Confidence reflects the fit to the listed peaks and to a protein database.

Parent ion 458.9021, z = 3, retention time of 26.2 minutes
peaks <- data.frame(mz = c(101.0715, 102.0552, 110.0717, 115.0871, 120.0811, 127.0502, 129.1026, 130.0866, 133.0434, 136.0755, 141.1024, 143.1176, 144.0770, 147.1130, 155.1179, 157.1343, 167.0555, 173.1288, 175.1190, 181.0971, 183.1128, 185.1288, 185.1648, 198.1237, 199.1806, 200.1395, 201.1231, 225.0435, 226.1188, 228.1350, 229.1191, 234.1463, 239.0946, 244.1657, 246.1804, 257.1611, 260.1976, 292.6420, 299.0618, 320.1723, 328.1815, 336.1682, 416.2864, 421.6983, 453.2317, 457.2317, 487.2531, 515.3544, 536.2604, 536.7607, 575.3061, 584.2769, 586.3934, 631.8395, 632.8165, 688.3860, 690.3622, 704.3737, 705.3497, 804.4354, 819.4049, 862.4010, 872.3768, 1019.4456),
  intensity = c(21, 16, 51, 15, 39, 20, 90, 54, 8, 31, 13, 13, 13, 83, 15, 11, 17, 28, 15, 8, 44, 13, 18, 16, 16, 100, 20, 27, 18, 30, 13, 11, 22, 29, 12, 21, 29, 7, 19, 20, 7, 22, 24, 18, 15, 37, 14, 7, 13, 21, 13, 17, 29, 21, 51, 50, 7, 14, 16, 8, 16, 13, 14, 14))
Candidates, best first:
- YRHVDGNLC(cam)IK (confident, 99%)
Mass error: -2.1 ppm; Explained intensity: 33%; Bond coverage: 7 of 10; Species: Mus musculus; Observed mass: 1373.684 Da; Order taken from the database: Y1-R2, G6-N7, L8-C9
Fragment ions:
y1	147.1130
y2	260.1976
y6	704.3737
y7	819.4049
b2	320.1723
b3	457.2317
b3++	229.1191
b5++	336.1682
b7++	421.6983
y1-H2O	129.1026
y1-NH3	130.0866
prec-NH3+++	453.2317
imm(H)	110.0717
imm(C(cam))	133.0434
imm(Y)	136.0755

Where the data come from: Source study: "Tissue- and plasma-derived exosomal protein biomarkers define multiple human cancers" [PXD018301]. The study's record names Homo sapiens and Mus musculus. The proteins were cleaved with trypsin. Precursor fragmentation: HCD.